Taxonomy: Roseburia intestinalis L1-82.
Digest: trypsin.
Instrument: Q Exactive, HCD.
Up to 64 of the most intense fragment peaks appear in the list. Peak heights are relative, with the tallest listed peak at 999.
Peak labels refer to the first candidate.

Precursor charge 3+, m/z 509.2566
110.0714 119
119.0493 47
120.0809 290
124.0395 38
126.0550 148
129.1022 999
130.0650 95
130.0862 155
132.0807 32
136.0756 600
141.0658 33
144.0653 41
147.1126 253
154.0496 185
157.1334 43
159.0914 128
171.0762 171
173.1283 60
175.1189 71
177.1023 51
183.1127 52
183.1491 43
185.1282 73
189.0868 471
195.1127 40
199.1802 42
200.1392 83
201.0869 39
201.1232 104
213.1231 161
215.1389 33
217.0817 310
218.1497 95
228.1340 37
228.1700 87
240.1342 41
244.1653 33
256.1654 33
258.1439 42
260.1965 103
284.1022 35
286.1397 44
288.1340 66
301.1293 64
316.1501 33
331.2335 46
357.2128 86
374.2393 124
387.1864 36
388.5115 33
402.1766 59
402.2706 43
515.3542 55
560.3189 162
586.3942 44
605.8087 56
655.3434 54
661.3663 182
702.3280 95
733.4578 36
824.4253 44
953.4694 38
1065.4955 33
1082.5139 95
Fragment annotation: 147.11 is y1+ +K, 260.20 is y2+ +L, 374.24 is y3+ +N, 560.32 is y4+ +W, 661.37 is y5+ +T, 824.43 is y6+ +Y, 953.47 is y7+ +E, 1082.51 is y8+ +E, 605.81 is y9++ +K, 655.34 is y10++ +V, 217.08 is b2+ +SE, 316.15 is b3+ +V, 702.33 is b6+ +KEE, 129.10 is y1-H2O+, 130.09 is y1-NH3+, 357.21 is y3-NH3+, 1065.50 is y8-NH3+, 189.09 is a2+, 200.14 is NL-CO internal, 228.13 is NL internal, 228.17 is VK internal, 240.13 is KE-H2O internal, 258.14 is KE internal, 288.13 is TW internal, 301.13 is WN internal, 387.19 is KEE internal, 402.18 is TWN internal, 136.08 is imm(Y), 159.09 is imm(W)
Candidate sequences:
1. SEVKEEYTWNLK (0.99)
Molecular formula: C69H104N16O23; Monoisotopic mass: 1524.7460 Da; Matched intensity: 64%; Cleavages seen: 10 of 11; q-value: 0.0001; Protein: Oligopeptidase F (pepF, C7G7P1); Order not shown by the fragments: S1-E2